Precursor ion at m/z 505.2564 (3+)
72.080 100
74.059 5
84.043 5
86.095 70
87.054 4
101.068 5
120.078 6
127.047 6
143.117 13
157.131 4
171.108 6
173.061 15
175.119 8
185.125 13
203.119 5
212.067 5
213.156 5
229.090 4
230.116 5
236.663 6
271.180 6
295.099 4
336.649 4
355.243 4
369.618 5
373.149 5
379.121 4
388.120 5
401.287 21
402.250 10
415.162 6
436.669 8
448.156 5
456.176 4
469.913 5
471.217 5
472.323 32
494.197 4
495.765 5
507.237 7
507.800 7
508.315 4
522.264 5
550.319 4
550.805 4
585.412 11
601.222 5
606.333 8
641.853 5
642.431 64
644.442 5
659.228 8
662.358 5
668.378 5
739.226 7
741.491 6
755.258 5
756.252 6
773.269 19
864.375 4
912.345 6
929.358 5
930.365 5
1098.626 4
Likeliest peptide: GDNEDQNVGIALLR, very high
Molecular formula: C62H104N20O24
Theoretical neutral mass: 1512.7532 Da
Intensity explained: 58%
Cleavages seen: 8 of 13
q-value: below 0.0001
Protein match: Chaperonin GroEL (groEL, Q88N55)
Species: Pseudomonas putida
Interpreted peaks:
  72.080 immonium V
  86.095 immonium L/I
  642.431 y6
  472.323 y4
  401.287 y3
  773.269 b7
  585.412 y5
  175.119 y1
  659.228 b6
  236.663 y4++
  741.491 y7
  930.365 b9 isotope
  84.043 immonium E-H2O
  755.258 b7-H2O
  662.358 y12-H2O++
  929.358 b9
  87.054 immonium N
  1098.626 y10

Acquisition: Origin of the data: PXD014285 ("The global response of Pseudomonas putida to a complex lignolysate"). This sample is of Pseudomonas putida KT2440 origin. For digestion, trypsin was used. Instrument | 6550 iFunnel Q-TOF LC/MS.